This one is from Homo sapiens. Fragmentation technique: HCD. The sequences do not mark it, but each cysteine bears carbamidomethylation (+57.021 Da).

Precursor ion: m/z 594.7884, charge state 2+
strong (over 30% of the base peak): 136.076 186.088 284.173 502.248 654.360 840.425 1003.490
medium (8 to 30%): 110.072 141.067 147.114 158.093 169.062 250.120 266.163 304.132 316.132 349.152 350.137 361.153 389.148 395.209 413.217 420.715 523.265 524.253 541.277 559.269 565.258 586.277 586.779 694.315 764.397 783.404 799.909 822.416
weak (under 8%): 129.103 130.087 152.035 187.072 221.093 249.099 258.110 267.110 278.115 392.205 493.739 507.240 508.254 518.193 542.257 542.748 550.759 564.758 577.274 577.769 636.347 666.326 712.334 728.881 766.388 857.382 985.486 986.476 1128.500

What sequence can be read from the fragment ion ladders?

The precursor m/z of 594.7884 at charge 2+ translates to a neutral mass of 1187.562 Da.

y fragments, read from the C-terminus, starting with one water and one proton (19.018):
y1 147.114: +128.096 = K
y2 284.173: +137.059 = H
y3 413.217: +129.044 = E
y4 541.277: +128.060 = Q
y5 654.360: +113.083 = L/I
y6 783.404: +129.044 = E
y7 840.425: +57.021 = G
y8 1003.490: +163.065 = Y
From the final y ion to the whole peptide (MH+): 185.08 = perhaps A + N, or G + Q (order unknown)

b ions read from the N-terminal end; the starting point is a proton (1.007):
b2 186.088: +185.081 = perhaps A + N, or G + Q (order unknown)
b3 349.152: +163.064 = Y

Together the steps give [185.081 Da]YGELQEHK, with each open stretch written as its mass. L stands for leucine or isoleucine, which have the same mass.

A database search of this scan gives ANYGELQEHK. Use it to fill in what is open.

The gap of 185.081 is AN, calculated 185.080.
Peptide mass: 1187.557 Da (calculated).

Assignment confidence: 99%
Peaks accounted for: 840.43 -> y(7); 186.09 -> b(2); 1003.49 -> y(8); 136.08 -> immonium Y; 502.25 -> y(8)^2+; 654.36 -> y(5); 284.17 -> y(2); 169.06 -> b(2)-17; 783.40 -> y(6); 266.16 -> y(2)-18; 541.28 -> y(4); 413.22 -> y(3); 586.78 -> precursor-17^2+ isotope; 250.12 -> NY-28 internal; 586.28 -> precursor-17^2+; 395.21 -> y(3)-18; 559.27 -> y(9)^2+; 147.11 -> y(1); 110.07 -> immonium H; 822.42 -> y(7)-18; 523.27 -> y(4)-18; 524.25 -> y(4)-17; 389.15 -> b(4)-17; 158.09 -> a(2); 350.14 -> YGE internal; 349.15 -> b(3); 420.72 -> y(7)^2+; 187.07 -> GE internal; 221.09 -> YG internal; 518.19 -> b(5)-17; 278.12 -> NY internal; 636.35 -> y(5)-18; 493.74 -> y(8)-17^2+; 130.09 -> y(1)-17; 267.11 -> EH internal; 249.10 -> EH-18 internal; 985.49 -> y(8)-18; 129.10 -> y(1)-18; 508.25 -> LQEH internal; 550.76 -> y(9)-17^2+; 392.21 -> y(6)^2+; 258.11 -> QE internal